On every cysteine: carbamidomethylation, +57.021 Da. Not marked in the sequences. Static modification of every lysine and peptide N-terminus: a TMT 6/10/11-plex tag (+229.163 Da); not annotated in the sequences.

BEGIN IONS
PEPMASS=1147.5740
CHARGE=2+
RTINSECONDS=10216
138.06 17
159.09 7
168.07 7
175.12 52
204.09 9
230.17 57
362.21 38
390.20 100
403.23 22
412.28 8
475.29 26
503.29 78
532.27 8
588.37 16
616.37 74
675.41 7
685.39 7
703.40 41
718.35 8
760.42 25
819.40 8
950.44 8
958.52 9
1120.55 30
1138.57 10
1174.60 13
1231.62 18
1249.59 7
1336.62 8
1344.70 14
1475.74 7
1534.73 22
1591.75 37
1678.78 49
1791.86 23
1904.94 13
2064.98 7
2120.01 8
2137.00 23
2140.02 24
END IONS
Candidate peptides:
#1 CLLSGPTSEGLMTWELDR | 99%
Calculated mass: 2293.1285 Da
Intensity explained: 90%
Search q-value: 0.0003
From protein: GPI-anchor transamidase component PIGS (PIGS, Q96S52)
Taxon: Homo sapiens
Stretches of unproven order: P6-T7, L16-D17
Explained peaks: 159.09 is imm(W); 175.12 is y1; 230.17 is cleaved tag; 362.21 is a1; 390.20 is b1; 403.23 is y3; 475.29 is a2; 503.29 is b2; 532.27 is y4; 588.37 is a3; 616.37 is b3; 675.41 is a4; 685.39 is b4-H2O; 703.40 is b4; 718.35 is y5; 760.42 is b5; 819.40 is y6; 950.44 is y7; 958.52 is b7; 1120.55 is y9; 1138.57 is precursor-H2O++; 1174.60 is b9; 1231.62 is b10; 1249.59 is y10; 1336.62 is y11; 1344.70 is b11; 1475.74 is b12; 1534.73 is y13; 1591.75 is y14; 1678.78 is y15; 1791.86 is y16; 1904.94 is y17; 2120.01 is b17

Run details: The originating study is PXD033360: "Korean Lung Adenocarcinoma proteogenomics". Organism(s): Homo sapiens. Recorded for this sample: material: lung tissue; clinical group: never-smoker lung adenocarcinoma without EGFR or ALK alteration; extract: tryptic peptides, high-pH reversed-phase fraction, global proteome; fraction: 23. Proteolytic enzyme: trypsin. Recorded with HCD fragmentation (instrument: Q Exactive).